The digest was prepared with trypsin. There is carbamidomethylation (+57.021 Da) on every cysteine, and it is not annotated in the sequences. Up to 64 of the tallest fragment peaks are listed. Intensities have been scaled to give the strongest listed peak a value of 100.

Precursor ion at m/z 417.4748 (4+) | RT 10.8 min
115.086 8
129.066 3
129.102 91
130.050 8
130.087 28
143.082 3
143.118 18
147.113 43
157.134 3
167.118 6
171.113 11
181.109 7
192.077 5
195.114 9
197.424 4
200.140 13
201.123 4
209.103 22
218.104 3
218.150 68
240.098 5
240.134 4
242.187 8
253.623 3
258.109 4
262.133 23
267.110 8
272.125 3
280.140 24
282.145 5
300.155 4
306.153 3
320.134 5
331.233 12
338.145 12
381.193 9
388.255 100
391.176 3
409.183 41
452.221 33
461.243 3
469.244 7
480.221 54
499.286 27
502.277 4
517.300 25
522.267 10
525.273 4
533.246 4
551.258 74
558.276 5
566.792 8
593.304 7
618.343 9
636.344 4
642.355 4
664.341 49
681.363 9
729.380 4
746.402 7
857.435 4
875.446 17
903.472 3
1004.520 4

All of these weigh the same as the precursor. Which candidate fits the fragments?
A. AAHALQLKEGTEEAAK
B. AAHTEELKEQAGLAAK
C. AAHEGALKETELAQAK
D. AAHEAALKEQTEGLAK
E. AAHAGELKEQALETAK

Answer: D
The b and y ions that match come to 4 for A, 6 for B, 5 for C, 17 for D and 4 for E.

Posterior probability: 99%
Interpreted peaks: y1 +K 147.113, y2 +A 218.150, y3 +L 331.233, y4 +G 388.255, y5 +E 517.300, y6 +T 618.343, y7 +Q 746.402, y8 +E 875.446, y9^2 +K 502.277, b2 +AA 143.082, b3 +H 280.140, b4 +E 409.183, b5 +A 480.221, b6 +A 551.258, b7 +L 664.341, b9^2 +KE 461.243, b10^2 +Q 525.273, y1-H2O 129.102, y1-NH3 130.087, y2-H2O 200.140, y2-NH3 201.123, y5-H2O 499.286, y7-NH3 729.380, y8-H2O 857.435, b3-H2O 262.133, b4-H2O 391.176, b6-H2O 533.246, b9-H2O 903.472, b11-H2O^2 566.792, a2 115.086, a7 636.344, internal-GL-CO 143.118, internal-GL 171.113, internal-AH-CO 181.109, internal-AH 209.103, internal-EQ-H2O 240.098, internal-LK 242.187, internal-EQ 258.109, internal-HE 267.110, internal-EAA 272.125, internal-EGL-H2O 282.145, internal-EGL 300.155, internal-AHE-H2O 320.134, internal-AHE 338.145